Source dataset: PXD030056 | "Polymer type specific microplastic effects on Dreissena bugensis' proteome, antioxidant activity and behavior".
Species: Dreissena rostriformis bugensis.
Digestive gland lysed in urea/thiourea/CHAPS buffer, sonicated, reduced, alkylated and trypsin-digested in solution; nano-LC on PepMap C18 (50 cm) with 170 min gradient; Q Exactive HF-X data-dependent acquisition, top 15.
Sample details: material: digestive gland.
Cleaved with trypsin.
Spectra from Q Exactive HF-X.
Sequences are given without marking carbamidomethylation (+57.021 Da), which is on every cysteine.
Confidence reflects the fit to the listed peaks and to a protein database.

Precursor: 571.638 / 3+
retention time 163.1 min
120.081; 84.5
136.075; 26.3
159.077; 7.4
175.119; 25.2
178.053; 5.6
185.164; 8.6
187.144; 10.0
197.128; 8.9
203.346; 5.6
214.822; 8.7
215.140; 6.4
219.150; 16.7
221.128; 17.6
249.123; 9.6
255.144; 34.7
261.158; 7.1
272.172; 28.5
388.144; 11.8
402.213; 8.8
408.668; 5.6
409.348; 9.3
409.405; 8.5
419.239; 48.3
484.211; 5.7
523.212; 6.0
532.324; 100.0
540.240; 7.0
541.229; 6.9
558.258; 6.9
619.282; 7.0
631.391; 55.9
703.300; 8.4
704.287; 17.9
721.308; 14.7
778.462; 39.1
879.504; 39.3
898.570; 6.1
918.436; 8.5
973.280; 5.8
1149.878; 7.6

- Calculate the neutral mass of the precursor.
  Applying (m/z − 1.00728) × 3 yields 1711.892 Da.

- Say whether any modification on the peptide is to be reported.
  No, none.

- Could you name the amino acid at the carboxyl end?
  It is arginine (R).

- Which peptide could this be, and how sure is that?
  1) TGDNIGYITFVLFPR: 99%

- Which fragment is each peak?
  y1: 175.119
y2: 272.172
y3: 419.239
y4: 532.324
y5: 631.391
y6: 778.462
y7: 879.504
b2: 159.077
b4: 388.144
b6: 558.258
b7: 721.308
y2-17: 255.144
y3-17: 402.213
b5-17: 484.211
b6-18: 540.240
b6-17: 541.229
b7-18: 703.300
b7-17: 704.287
IT-28 internal: 187.144
IT-18 internal: 197.128
IT internal: 215.140
TF-28 internal: 221.128
TF internal: 249.123
LF internal: 261.158
imm F: 120.081
imm Y: 136.075